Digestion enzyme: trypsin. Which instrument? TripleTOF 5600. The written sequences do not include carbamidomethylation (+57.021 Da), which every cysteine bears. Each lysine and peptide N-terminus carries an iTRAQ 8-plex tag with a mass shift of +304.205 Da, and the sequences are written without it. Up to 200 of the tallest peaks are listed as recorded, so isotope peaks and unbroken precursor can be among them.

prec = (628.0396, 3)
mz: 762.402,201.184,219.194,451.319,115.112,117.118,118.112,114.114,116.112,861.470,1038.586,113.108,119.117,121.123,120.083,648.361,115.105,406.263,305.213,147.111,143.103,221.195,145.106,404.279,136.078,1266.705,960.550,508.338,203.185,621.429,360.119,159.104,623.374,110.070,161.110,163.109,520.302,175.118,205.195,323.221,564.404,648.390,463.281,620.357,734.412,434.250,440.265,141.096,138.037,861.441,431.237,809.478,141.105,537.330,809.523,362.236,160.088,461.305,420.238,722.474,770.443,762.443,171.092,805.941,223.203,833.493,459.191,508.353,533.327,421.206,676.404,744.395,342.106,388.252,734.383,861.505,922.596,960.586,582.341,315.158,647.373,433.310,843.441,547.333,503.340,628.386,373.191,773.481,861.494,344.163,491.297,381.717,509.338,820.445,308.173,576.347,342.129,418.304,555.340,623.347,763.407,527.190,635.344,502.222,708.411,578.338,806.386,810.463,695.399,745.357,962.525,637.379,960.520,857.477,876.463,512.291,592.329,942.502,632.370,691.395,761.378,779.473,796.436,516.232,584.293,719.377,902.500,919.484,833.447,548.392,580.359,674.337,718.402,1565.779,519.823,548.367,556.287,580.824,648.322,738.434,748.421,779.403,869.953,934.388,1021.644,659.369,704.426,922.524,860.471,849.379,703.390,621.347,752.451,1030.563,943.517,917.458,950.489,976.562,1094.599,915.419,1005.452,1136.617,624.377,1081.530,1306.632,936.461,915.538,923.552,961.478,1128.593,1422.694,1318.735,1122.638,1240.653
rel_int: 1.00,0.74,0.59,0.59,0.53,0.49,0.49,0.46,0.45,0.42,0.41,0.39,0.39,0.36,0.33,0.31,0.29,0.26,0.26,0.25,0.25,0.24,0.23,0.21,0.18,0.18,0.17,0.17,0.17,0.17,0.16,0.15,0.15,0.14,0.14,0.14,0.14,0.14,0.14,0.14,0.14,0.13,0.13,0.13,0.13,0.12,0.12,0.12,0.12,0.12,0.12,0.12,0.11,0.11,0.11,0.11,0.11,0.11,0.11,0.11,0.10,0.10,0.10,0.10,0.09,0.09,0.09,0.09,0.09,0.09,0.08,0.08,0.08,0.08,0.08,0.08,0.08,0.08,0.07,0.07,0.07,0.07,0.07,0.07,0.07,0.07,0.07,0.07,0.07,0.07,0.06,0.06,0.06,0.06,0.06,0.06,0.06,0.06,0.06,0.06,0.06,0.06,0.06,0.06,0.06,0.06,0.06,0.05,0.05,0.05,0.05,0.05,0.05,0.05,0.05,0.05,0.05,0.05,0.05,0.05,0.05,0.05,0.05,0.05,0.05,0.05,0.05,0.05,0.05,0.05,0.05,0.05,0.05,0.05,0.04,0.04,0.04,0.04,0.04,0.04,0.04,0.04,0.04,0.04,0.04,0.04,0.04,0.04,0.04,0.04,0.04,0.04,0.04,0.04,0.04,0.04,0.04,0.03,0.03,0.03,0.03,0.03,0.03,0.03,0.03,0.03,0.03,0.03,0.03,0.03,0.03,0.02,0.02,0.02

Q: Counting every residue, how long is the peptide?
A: 13 residues.

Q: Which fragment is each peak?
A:
113.108: tag reporter
114.114: tag reporter
115.105: tag reporter
115.112: tag reporter
116.112: tag reporter
117.118: tag reporter
118.112: tag reporter
119.117: tag reporter
305.213: intact tag
406.263: b1
433.310: y1-H2O
451.319: y1
463.281: b2
520.302: b3
564.404: y2
621.429: y3
648.361: b4
722.474: y4
734.412: a5
744.395: b5-H2O
762.402: b5
763.407: b5 isotope
861.470: b6
922.596: y6
943.517: b7-NH3
960.550: b7
1021.644: y7
1318.735: b11

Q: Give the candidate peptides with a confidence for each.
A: TGGQNVVLSTGLK
Estimated probability: 99%
Other possibilities: none

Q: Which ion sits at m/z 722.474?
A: The peak at m/z 722.474 belongs to y4, i.e. the last 4 residues (TGLK), charge 1+.

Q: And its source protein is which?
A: GPN-loop GTPase (Ahy_B10g101013, A0A444WYD6), residues 330 to 342.